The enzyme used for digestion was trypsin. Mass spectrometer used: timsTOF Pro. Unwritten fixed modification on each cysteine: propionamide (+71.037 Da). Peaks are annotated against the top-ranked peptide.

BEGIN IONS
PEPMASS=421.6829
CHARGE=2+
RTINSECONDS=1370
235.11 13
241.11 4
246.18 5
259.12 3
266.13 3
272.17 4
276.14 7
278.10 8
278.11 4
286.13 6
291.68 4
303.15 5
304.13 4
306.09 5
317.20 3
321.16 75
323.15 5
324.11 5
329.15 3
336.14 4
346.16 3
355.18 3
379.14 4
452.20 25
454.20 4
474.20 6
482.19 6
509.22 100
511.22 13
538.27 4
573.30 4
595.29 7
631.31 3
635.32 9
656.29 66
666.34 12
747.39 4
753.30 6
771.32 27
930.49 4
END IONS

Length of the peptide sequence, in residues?
It has 7 residues.

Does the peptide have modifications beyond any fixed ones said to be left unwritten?
Modifications to report: none.

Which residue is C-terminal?
Lysine [K].

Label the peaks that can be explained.
y2-H2O at 303.15 | y2-NH3 at 304.13 | internal-MC at 306.09 | y2 at 321.16 | internal-FGM at 336.14 | y3 at 452.20 | y4 at 509.22 | y5 at 656.29 | y6-H2O at 753.30 | y6 at 771.32

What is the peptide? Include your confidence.
1. ADFGMCK | 99%